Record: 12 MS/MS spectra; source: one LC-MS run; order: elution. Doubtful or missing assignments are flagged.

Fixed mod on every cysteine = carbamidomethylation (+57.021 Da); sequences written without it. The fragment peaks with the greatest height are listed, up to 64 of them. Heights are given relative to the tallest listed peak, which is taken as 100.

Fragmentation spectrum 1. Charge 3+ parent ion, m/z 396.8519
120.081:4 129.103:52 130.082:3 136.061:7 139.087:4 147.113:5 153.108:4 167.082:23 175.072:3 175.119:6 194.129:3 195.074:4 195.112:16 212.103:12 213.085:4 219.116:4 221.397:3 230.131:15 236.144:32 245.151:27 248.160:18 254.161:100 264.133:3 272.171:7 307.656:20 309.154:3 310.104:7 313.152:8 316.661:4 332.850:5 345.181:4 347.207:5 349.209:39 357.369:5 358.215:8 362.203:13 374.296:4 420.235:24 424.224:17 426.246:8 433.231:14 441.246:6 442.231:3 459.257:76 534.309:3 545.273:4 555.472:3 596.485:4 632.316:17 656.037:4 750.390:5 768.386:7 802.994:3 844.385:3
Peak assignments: 147.113 (y1 +K); 545.273 (b5); 632.316 (b6 +S); 316.661 (b6²⁺); 129.103 (y1-H2O); 750.390 (y7-H3PO4); 264.133 (b5-H2O²⁺); 307.656 (b6-H2O²⁺); 120.081 (Imm-F)
Assignment: KPDGFSSRS[Phospho]K, outside chance; else KPDGFSS[Phospho]RSK, outside chance; else KPDGFS[Phospho]SRSK, outside chance

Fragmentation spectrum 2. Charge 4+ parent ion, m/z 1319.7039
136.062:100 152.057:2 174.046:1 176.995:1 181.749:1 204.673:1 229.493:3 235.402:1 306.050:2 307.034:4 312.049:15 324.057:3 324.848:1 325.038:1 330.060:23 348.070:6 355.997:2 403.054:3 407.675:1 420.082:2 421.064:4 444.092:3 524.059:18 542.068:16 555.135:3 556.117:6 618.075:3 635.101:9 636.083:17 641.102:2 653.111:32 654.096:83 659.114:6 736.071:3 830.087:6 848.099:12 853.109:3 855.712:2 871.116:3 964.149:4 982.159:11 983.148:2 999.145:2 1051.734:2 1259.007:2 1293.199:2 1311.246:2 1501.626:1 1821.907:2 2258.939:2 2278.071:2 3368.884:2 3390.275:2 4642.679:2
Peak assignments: nothing assigned
Assignment: unknown

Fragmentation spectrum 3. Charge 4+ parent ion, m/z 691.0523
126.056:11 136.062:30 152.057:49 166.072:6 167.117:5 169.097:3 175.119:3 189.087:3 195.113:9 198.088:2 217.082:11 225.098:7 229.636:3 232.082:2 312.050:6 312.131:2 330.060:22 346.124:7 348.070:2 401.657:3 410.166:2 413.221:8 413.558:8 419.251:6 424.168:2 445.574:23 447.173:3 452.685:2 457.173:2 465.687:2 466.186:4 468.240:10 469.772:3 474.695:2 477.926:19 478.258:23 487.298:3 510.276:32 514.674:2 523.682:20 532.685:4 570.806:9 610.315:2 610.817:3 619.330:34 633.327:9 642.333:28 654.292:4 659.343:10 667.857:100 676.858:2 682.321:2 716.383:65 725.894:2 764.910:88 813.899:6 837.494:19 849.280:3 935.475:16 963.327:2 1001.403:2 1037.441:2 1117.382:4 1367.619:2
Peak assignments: 175.119 (y1 +R); 813.899 (y14²⁺); 225.098 (b2 +SH); 312.131 (b3 +S); 849.280 (b8); 963.327 (b9 +N); 532.685 (b10²⁺ +T); 570.806 (y10-H3PO4²⁺); 619.330 (y11-H3PO4²⁺); 667.857 (y12-H3PO4²⁺); 716.383 (y13-H3PO4²⁺); 764.910 (y14-H3PO4²⁺); 523.682 (b10-H2O²⁺); 167.117 (int. PP-CO); 169.097 (int. AP); 195.113 (int. PP)
Assignment: SHSGTS[Phospho]PDNTAPPPPPPRPQPSHS[Phospho]R, uncertain; else SHSGTS[Phospho]PDNTAPPPPPPRPQPS[Phospho]HSR, outside chance; else SHSGT[Phospho]SPDNTAPPPPPPRPQPSHS[Phospho]R, outside chance; else SHSGT[Phospho]SPDNTAPPPPPPRPQPS[Phospho]HSR, outside chance

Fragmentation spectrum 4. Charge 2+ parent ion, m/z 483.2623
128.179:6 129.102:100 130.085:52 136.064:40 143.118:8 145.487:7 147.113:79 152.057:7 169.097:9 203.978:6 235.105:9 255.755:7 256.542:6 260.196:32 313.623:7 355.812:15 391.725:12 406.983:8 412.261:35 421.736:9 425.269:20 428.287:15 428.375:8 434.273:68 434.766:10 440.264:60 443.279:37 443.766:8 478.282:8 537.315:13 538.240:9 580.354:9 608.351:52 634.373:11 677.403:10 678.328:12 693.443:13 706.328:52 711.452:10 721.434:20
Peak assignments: 147.113 (y1 +K); 260.196 (y2 +L); 428.287 (y4 +PA); 538.240 (b4); 706.328 (b6 +PA); 129.102 (y1-H2O); 130.085 (y1-NH3); 678.328 (y6-H2O); 440.264 (b4-H3PO4); 537.315 (b5-H3PO4); 608.351 (b6-H3PO4); 721.434 (b7-H3PO4); 434.273 (parent-H3PO4²⁺); 169.097 (int. PA)
Assignment: LRTS[Phospho]PALK, favoured; else LRT[Phospho]SPALK, outside chance

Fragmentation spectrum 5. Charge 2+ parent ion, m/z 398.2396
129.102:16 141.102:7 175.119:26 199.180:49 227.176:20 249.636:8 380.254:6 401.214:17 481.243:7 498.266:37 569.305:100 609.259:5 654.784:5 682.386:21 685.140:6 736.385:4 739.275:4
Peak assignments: 175.119 (y1 +R); 401.214 (y3 +PE); 498.266 (y4 +P); 249.636 (y4²⁺); 569.305 (y5 +A); 682.386 (y6 +I); 227.176 (b2 +II); 481.243 (y4-NH3); 199.180 (a2)
Assignment: IIAPPER, probable

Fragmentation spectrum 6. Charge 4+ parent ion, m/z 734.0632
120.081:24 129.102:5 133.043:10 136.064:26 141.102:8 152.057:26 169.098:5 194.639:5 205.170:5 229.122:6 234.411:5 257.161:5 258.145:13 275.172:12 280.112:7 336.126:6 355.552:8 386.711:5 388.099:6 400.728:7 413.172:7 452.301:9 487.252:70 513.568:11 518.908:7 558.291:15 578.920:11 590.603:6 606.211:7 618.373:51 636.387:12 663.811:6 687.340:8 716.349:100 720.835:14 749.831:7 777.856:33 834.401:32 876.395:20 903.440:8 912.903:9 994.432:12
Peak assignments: nothing assigned
Assignment: none found

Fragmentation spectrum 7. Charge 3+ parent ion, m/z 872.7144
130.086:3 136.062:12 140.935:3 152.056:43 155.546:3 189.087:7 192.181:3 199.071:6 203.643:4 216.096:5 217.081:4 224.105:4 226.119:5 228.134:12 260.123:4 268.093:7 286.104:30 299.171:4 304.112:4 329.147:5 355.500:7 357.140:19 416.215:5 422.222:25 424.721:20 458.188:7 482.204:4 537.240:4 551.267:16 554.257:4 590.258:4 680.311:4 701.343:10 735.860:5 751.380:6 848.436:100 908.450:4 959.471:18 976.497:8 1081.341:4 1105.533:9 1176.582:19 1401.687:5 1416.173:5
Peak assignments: 422.222 (y4); 551.267 (y5 +E); 751.380 (y7 +SL); 848.436 (y8 +P); 424.721 (y8²⁺); 976.497 (y9 +Q); 1105.533 (y10 +E); 1176.582 (y11 +A); 1401.687 (y13 +PQ); 701.343 (y13²⁺); 217.081 (b2 +DT); 304.112 (b3 +S); 130.086 (y1-NH3); 416.215 (y8-NH3²⁺); 959.471 (y9-NH3); 735.860 (y14-H3PO4²⁺); 199.071 (b2-H2O); 286.104 (b3-H2O); 357.140 (b4-H2O); 458.188 (b5-H2O); 189.087 (a2); 216.096 (int. SQ); 226.119 (int. PQ); 260.123 (int. TSA); 329.147 (int. QAE); 554.257 (int. PQAEQ)
Assignment: DTSATSQSVNGS[Phospho]PQAEQPSLESTSK, favoured; else DTSATSQS[Phospho]VNGSPQAEQPSLESTSK, outside chance

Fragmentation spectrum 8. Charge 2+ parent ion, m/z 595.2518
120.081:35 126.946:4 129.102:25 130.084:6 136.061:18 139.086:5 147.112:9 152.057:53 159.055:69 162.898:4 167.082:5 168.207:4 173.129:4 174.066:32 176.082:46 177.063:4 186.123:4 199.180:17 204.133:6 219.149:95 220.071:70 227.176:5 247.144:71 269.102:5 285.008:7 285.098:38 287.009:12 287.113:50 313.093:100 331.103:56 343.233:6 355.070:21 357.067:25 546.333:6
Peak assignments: nothing assigned
Assignment: unknown

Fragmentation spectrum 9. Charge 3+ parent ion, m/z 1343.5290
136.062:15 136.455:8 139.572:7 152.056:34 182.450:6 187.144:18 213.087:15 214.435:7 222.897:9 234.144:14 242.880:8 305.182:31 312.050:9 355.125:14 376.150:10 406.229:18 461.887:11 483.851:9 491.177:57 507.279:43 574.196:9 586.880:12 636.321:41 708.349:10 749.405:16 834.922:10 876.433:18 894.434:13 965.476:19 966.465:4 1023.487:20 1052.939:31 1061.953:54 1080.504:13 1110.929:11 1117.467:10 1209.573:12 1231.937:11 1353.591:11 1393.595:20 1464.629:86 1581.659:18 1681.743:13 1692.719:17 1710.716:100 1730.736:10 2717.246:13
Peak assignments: 234.144 (y2 +SK); 305.182 (y3 +A); 406.229 (y4 +T); 507.279 (y5 +T); 636.321 (y6 +E); 749.405 (y7 +L); 965.476 (y9 +TD); 1080.504 (y10 +D); 708.349 (b6); 894.434 (b8 +SV); 1023.487 (b9 +E); 1353.591 (b12 +SQD); 1710.716 (b15 +NDQ); 1393.595 (y13-H3PO4); 1464.629 (y14-H3PO4); 1110.929 (y20-H3PO4²⁺); 876.433 (b8-H2O); 1692.719 (b15-H2O); 187.144 (a2); 213.087 (int. PD); 376.150 (int. PDY); 491.177 (int. PDYD)
Assignment: TINNQHSVESQDNDQPDYDS[Phospho]VAS[Phospho]DEDTDLETTASK, uncertain; else TINNQHSVESQDNDQPDY[Phospho]DSVAS[Phospho]DEDTDLETTASK, uncertain

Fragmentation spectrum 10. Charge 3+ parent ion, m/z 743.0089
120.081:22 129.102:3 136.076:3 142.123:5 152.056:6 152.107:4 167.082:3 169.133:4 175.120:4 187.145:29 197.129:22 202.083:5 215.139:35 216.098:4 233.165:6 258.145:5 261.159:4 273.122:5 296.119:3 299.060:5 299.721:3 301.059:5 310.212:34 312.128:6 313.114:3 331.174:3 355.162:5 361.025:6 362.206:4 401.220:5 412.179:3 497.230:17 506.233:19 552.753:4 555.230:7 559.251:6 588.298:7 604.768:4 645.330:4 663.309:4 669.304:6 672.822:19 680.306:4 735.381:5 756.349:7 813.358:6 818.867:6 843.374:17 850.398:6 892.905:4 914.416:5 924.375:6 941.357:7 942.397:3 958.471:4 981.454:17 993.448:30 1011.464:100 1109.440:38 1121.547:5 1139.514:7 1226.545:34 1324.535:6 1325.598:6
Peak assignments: 175.120 (y1 +R); 941.357 (y8); 1109.440 (y10 +PA); 555.230 (y10²⁺); 1324.535 (y12 +SQ); 215.139 (b2 +LT); 331.174 (y3-H3PO4); 669.304 (y6-H3PO4); 756.349 (y7-H3PO4); 843.374 (y8-H3PO4); 914.416 (y9-H3PO4); 1011.464 (y10-H3PO4); 506.233 (y10-H3PO4²⁺); 1139.514 (y11-H3PO4); 1226.545 (y12-H3PO4); 663.309 (y13-H3PO4²⁺); 197.129 (b2-H2O); 310.212 (b3-H2O); 187.145 (a2); 202.083 (int. NS); 216.098 (int. SQ); 233.165 (int. IF-CO); 258.145 (int. SAV); 261.159 (int. IF); 273.122 (int. NSA); 120.081 (Imm-F)
Assignment: LTIFGNSAVSQPASSSNHS[Phospho]SR, uncertain; else LTIFGNSAVSQPASSSNHSS[Phospho]R, outside chance; else LTIFGNSAVSQPASSS[Phospho]NHSSR, outside chance

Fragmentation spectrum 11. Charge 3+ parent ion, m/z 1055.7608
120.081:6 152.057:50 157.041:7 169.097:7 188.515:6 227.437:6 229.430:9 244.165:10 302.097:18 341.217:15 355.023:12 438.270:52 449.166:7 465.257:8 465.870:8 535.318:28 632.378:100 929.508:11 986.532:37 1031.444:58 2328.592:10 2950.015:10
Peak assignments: nothing assigned
Assignment: unassigned

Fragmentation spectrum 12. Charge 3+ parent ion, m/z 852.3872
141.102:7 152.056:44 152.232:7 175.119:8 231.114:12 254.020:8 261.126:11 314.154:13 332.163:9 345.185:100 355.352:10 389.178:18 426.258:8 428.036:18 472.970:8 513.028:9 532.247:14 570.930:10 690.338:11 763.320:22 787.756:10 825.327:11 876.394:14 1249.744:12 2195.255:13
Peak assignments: 175.119 (y1 +R); 532.247 (y5); 763.320 (y7 +CA); 876.394 (y8 +I); 231.114 (b2 +VM); 332.163 (b3 +T); 314.154 (b3-H2O); 389.178 (int. PYQ)
Assignment: VMTIPYQPMPASS[Phospho]PVICAGGQDR, uncertain; else VMTIPYQPMPAS[Phospho]SPVICAGGQDR, outside chance; else VMTIPY[Phospho]QPMPASSPVICAGGQDR, outside chance

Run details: The sample comes from Homo sapiens. Sample conditions: strain: Nalm-6; material: leukaemia cells isolated from co-culture; health: acute lymphoblastic leukaemia; medium: RPMI 1640 with 10% FBS; extract: phosphopeptides (TiO2 enrichment). Proteins were digested with trypsin. Instrument of acquisition: Q Exactive.